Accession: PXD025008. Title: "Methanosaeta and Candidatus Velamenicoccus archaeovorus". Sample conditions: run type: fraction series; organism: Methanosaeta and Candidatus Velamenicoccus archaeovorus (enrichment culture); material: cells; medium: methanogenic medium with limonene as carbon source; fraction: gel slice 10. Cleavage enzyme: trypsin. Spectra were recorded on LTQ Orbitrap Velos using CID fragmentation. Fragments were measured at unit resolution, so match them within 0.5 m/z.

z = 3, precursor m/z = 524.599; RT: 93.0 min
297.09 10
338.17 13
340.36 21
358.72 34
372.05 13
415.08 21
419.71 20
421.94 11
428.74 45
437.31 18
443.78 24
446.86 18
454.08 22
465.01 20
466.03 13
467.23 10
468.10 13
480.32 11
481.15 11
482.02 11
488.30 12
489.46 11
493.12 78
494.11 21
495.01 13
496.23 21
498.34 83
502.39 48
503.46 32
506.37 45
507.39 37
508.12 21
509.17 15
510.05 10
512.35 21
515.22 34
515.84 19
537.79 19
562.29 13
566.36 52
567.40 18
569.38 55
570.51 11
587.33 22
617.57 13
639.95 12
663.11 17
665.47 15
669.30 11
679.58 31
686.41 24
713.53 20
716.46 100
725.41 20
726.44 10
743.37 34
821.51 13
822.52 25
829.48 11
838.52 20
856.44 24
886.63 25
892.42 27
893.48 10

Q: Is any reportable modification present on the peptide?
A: No, none to report.

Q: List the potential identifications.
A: ESNNAAVGIFAGFFK
Confidence: confident
Competing matches: -

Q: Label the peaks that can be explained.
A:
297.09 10 unassigned
338.17 13 unassigned
340.36 21 unassigned
358.72 34 y6++
372.05 13 unassigned
415.08 21 unassigned
419.71 20 unassigned
421.94 11 unassigned
428.74 45 b9++
437.31 18 unassigned
443.78 24 y8++
446.86 18 unassigned
454.08 22 unassigned
465.01 20 unassigned
466.03 13 unassigned
467.23 10 unassigned
468.10 13 unassigned
480.32 11 y4-H2O
481.15 11 unassigned
482.02 11 unassigned
488.30 12 a5
489.46 11 unassigned
493.12 78 y9++ or b10-H2O++
494.11 21 unassigned
495.01 13 unassigned
496.23 21 unassigned
498.34 83 y4
502.39 48 b10++
503.46 32 unassigned
506.37 45 unassigned
507.39 37 unassigned
508.12 21 unassigned
509.17 15 unassigned
510.05 10 unassigned
512.35 21 unassigned
515.22 34 unassigned
515.84 19 unassigned
537.79 19 b11++
562.29 13 unassigned
566.36 52 b12++
567.40 18 unassigned
569.38 55 y5
570.51 11 y5 isotope
587.33 22 b6
617.57 13 unassigned
639.95 12 b13++
663.11 17 unassigned
665.47 15 unassigned
669.30 11 unassigned
679.58 31 unassigned
686.41 24 b7
713.53 20 unassigned
716.46 100 y6
725.41 20 b8-H2O
726.44 10 b8-H2O isotope
743.37 34 b8
821.51 13 unassigned
822.52 25 unassigned
829.48 11 y7
838.52 20 b9-H2O
856.44 24 b9
886.63 25 y8
892.42 27 unassigned
893.48 10 unassigned

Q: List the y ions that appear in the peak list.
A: y4, y5, y6, y7 and y8.

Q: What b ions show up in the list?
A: b6, b7, b8, b9, b10, b11, b12 and b13.